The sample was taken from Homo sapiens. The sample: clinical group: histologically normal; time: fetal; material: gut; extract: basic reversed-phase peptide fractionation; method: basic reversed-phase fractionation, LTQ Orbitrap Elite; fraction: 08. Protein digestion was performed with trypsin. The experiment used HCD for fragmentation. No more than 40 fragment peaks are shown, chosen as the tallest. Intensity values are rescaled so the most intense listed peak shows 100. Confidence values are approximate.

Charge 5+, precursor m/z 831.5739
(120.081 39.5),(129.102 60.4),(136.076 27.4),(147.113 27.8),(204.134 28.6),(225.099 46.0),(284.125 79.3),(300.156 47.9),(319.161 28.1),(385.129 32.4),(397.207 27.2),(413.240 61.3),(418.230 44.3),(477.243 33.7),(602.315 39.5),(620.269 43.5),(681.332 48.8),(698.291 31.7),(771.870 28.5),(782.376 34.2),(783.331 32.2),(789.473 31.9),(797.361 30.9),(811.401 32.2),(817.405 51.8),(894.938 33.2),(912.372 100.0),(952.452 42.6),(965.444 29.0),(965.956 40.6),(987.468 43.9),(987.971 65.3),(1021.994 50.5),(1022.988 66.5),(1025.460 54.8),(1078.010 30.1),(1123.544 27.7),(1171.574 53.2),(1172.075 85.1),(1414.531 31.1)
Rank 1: SHC(+57.02)IAEVEN(+0.98)DEMPADLPSLAADFVESKDVC(+57.02)KNYAEAK
Match probability: 45%
Runners-up: SHC(+57.02)IAEVENDEMPADLPSLAADFVESKDVC(+57.02)KN(+0.98)YAEAK [25%]; SHC(+57.02)IAEVENDEMPADLPSLAADFVESKDVC(+57.02)KNYAEAK picked at isotope +1 [15%]
Taxon: Homo sapiens
Interpreted peaks (best match): 147.113 is y1 | 418.230 is y4 | 987.468 is y17++ | 1022.988 is y18++ | 1171.574 is y21++ | 225.099 is b2 | 385.129 is b3 | 698.291 is b6 | 797.361 is b7 | 129.102 is y1-H2O | 965.444 is y8-H2O | 284.125 is internal PAD | 300.156 is internal AEV | 397.207 is internal PADL | 413.240 is internal IAEV | 477.243 is internal KNYA | 120.081 is imm F | 136.076 is imm Y | 987.971 is y17++ M+1 | 1172.075 is y21++ M+1